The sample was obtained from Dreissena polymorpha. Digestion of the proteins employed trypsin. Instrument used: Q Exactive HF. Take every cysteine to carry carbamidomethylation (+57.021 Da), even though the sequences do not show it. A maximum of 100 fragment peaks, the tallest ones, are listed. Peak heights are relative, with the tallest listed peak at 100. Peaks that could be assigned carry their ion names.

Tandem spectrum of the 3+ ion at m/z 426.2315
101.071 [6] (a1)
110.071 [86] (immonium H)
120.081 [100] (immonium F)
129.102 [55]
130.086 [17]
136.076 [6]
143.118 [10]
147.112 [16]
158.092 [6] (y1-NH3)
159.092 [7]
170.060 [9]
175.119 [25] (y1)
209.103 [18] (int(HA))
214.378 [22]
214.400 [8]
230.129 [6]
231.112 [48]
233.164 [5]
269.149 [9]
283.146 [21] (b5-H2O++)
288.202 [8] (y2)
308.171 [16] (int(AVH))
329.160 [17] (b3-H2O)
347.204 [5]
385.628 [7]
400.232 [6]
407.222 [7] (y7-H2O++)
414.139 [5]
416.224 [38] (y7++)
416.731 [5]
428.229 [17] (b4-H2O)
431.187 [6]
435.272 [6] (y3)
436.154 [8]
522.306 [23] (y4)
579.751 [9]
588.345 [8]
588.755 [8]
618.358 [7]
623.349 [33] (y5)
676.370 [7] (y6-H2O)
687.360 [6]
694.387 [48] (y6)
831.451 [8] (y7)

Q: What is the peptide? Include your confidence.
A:
#1 QFAVHATSFLR (confidence 99%)

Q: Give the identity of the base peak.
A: Peak at m/z 120.081, assigned immonium F: the immonium ion of phenylalanine.

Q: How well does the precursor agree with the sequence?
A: A theoretical m/z of 426.2314 puts the error at +0.2 ppm.